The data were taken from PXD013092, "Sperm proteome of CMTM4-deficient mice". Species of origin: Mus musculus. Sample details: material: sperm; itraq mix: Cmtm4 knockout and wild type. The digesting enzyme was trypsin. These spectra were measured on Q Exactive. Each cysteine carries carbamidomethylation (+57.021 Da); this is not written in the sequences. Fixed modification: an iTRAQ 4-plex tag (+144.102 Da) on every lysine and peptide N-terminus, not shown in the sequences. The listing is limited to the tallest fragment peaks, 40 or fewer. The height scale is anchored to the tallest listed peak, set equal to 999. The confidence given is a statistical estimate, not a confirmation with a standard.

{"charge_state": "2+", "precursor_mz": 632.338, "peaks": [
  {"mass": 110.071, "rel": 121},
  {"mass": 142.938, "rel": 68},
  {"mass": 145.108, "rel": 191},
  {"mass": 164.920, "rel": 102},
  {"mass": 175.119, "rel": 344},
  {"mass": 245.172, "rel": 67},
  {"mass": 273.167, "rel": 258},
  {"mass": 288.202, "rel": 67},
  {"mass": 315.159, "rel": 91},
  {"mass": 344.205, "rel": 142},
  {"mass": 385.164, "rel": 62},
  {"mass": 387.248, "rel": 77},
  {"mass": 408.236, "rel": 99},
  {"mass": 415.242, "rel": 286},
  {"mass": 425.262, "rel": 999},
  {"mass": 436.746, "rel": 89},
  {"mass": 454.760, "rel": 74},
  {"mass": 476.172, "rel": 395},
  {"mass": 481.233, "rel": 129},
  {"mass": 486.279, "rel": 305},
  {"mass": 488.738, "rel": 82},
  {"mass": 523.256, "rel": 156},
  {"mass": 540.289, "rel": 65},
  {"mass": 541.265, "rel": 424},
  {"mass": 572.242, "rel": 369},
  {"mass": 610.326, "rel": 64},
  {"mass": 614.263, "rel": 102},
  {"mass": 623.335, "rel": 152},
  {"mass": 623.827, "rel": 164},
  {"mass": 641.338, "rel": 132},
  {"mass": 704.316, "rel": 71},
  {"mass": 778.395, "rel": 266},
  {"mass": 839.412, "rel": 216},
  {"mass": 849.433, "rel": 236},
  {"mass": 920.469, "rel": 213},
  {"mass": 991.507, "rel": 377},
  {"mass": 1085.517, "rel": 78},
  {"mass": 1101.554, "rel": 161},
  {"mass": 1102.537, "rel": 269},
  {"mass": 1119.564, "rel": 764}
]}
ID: QAAAHTDHLR
Confidence in the match: 99%
Modifications: only the fixed ones | Chemical formula: C50[13C]3H86N19[15N]O16 | Source protein: MICOS complex subunit Mic60 (Immt, Q8CAQ8) | Location: 485-494 | Precursor neutral mass: 1262.661 Da | Residues whose order the peaks leave open: none
Peak assignments: 175.119 y1, 288.202 y2, 425.262 y3, 540.289 y4, 641.338 y5, 778.395 y6, 849.433 y7, 920.469 y8, 991.507 y9, 273.167 b1, 344.205 b2, 415.242 b3, 486.279 b4, 623.335 b5, 839.412 b7, 488.738 b8²⁺, 408.236 y3-NH3, 245.172 a1, 387.248 a3, 623.827 precursor-NH3²⁺, 110.071 imm(H), 145.108 whole tag